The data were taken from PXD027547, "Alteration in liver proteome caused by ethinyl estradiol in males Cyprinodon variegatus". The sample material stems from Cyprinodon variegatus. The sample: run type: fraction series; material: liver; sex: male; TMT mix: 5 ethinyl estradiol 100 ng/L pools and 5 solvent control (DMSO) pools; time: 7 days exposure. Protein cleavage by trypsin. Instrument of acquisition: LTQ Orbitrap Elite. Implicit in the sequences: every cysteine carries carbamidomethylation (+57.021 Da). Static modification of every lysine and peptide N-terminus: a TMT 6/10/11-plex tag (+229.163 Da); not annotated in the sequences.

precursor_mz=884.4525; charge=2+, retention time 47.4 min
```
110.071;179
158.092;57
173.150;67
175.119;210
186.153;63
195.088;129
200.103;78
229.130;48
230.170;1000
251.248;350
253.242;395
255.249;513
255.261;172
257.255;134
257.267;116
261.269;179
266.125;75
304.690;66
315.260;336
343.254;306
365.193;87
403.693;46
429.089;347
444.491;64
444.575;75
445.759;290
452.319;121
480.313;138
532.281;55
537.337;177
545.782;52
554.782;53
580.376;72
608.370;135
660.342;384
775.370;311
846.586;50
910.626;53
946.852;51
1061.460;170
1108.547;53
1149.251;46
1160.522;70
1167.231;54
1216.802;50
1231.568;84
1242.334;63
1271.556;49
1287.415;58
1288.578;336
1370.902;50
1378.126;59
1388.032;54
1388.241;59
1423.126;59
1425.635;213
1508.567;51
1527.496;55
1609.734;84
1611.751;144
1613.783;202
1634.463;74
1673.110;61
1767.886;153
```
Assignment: LHGAVGNDDQAQSAR
Estimated confidence: 99%
Not ruled out: none found
Modified residues: only the fixed ones; Monoisotopic mass: 1766.8863 Da; Mass error: +2.4 ppm; Share of listed intensity explained: 52%; Protein's organism: Cyprinodon variegatus; Precursor neutral mass: 1766.890 Da
Peak assignments: {"whole tag": 230.170, "y6": 660.342, "a1": 315.260, "y13": 1288.578, "y7": 775.370, "b1": 343.254, "y14": 1425.635, "y1": 175.119, "Imm-H": 110.071, "b3": 537.337, "y10": 1061.460, "precursor": 1767.886, "b2": 480.313, "b4": 608.370, "a2": 452.319, "internal HGAV": 365.193, "y12": 1231.568, "internal HGA": 266.125, "a4": 580.376, "y11": 1160.522, "y1-NH3": 158.092, "y5": 532.281, "b9²⁺": 554.782, "b9": 1108.547, "b9-H2O²⁺": 545.782, "y13-NH3": 1271.556, "y2-NH3": 229.130}